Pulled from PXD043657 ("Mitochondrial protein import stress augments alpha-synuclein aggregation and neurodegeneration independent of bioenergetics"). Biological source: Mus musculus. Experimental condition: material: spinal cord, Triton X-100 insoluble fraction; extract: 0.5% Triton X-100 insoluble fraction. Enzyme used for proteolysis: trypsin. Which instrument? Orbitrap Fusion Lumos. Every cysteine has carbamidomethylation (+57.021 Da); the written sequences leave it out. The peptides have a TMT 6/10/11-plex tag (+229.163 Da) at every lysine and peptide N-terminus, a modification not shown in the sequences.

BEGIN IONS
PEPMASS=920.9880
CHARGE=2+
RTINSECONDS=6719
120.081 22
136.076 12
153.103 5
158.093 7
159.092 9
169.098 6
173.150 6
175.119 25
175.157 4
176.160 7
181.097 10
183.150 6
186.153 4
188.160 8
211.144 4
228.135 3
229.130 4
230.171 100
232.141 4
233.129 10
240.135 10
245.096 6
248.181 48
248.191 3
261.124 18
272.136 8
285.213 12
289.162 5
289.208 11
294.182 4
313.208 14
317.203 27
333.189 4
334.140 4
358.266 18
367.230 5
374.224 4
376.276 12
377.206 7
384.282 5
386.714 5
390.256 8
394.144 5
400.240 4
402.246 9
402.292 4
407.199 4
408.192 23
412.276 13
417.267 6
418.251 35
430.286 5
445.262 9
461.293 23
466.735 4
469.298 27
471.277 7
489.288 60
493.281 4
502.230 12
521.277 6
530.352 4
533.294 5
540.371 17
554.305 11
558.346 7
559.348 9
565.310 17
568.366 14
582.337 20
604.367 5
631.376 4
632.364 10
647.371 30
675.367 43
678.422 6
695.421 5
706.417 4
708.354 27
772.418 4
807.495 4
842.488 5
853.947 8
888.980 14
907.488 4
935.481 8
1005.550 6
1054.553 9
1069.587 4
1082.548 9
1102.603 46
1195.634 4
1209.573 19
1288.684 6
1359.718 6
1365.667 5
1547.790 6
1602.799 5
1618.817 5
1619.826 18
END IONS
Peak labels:
175.119: y1+
289.162: y2+
402.246: y3+
317.203: b1+
418.251: b2+
489.288: b3+
675.367: b4+
772.418: b5+
935.481: b6+
1082.548: b7+
1195.634: b8+
158.093: y1-NH3+
272.136: y2-NH3+
582.337: y5-CH4SO+
695.421: y6-CH4SO+
842.488: y7-CH4SO+
1005.550: y8-CH4SO+
1102.603: y9-CH4SO+
1288.684: y10-CH4SO+
1359.718: y11-CH4SO+
400.240: b2-H2O+
471.277: b3-H2O+
289.208: a1+
390.256: a2+
461.293: a3+
647.371: a4+
907.488: a6+
1054.553: a7+
408.192: internal PYF
521.277: internal PYFL
120.081: imm F
136.076: imm Y
159.092: imm W
230.171: cleaved tag
First choice: STAWPYFLPM(+15.99)LNR
Probability correct: 0.99
PTMs: oxidation on M10; Chemical formula: C84[13C]4H130N19[15N]O21S; Error: +3.8 ppm; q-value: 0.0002; Organism: Mus musculus; Order not shown by the fragments: P9-M10